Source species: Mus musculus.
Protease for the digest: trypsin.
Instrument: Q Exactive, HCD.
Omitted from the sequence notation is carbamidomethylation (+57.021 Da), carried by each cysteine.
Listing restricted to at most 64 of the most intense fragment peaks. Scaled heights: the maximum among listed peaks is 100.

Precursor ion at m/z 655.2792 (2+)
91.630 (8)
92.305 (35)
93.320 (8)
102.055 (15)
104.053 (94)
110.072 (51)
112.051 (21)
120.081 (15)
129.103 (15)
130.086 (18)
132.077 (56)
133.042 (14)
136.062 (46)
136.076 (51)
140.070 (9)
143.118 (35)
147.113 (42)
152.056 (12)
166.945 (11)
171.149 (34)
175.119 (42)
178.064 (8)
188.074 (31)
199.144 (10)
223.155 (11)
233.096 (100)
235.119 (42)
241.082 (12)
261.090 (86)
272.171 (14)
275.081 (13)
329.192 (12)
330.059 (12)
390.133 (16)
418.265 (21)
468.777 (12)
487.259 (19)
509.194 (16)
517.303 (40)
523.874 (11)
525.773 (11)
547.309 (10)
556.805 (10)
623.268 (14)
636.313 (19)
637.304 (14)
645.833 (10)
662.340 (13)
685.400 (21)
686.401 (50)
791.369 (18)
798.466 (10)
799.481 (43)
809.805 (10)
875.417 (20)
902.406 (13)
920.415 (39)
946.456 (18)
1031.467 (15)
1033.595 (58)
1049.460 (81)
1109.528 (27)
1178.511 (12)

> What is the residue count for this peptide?
Length: 11 residues.

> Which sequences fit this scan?
MEEEEDESALK
Reliability: 0.99

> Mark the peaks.
- immonium E, 102.055
- immonium M, 104.053
- y1-H2O, 129.103
- y1-NH3, 130.086
- y1, 147.113
- a2, 233.096
- b2, 261.090
- b3, 390.133
- y4, 418.265
- y5, 547.309
- y6, 662.340
- y7, 791.369
- y8-H2O, 902.406
- y8, 920.415
- y9-H2O, 1031.467
- y9, 1049.460
- y10, 1178.511
Likely also present: NCPHIVVGTPGR [z=2] - y1 175.119, b2 275.081, y3 329.192, y5 487.259, b4 509.194, y7 685.400